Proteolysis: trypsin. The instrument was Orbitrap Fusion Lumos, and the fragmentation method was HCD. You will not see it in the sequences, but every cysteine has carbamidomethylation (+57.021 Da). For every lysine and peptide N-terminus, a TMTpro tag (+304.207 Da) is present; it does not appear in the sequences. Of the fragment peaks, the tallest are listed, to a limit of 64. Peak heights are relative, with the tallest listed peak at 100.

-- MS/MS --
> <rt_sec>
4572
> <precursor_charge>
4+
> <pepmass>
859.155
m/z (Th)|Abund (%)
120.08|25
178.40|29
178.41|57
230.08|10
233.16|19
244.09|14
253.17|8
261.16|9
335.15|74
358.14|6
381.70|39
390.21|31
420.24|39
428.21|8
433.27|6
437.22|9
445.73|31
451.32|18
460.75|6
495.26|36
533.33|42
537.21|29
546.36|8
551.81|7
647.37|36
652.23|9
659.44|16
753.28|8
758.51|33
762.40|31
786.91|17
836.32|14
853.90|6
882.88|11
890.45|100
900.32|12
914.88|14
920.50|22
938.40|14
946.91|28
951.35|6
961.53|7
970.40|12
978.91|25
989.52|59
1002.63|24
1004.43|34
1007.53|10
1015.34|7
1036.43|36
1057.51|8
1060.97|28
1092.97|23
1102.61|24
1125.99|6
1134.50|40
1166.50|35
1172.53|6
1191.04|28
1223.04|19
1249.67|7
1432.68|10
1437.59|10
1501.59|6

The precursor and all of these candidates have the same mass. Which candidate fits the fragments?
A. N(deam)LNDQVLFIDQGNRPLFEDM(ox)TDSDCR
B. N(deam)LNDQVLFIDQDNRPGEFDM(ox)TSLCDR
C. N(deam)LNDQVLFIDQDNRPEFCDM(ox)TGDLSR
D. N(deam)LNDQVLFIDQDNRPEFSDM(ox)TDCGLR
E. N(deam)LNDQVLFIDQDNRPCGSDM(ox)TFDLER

A, which is N(deam)LNDQVLFIDQGNRPLFEDM(ox)TDSDCR.

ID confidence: 0.99
Assignments: {"120.08": "F immonium", "230.08": "int. ND", "233.16": "int. LF-CO", "244.09": "int. DQ", "261.16": "int. LF", "335.15": "y2", "358.14": "int. NDQ", "420.24": "b1", "533.33": "b2", "537.21": "y4", "647.37": "b3", "652.23": "y5", "753.28": "y6", "762.40": "b4", "836.32": "y7-CH4SO", "882.88": "y15-CH4SO²⁺", "890.45": "b5", "900.32": "y7", "914.88": "y15²⁺", "946.91": "y16-CH4SO²⁺", "951.35": "y8-CH4SO", "961.53": "a6", "970.40": "y16-NH3²⁺", "978.91": "y16²⁺", "989.52": "b6", "1004.43": "y17-CH4SO²⁺", "1015.34": "y8", "1036.43": "y17²⁺", "1060.97": "y18-CH4SO²⁺", "1092.97": "y18²⁺", "1102.61": "b7", "1134.50": "y19-CH4SO²⁺", "1166.50": "y19²⁺", "1191.04": "y20-CH4SO²⁺", "1223.04": "y20²⁺", "1249.67": "b8", "1437.59": "y12-CH4SO", "1501.59": "y12"}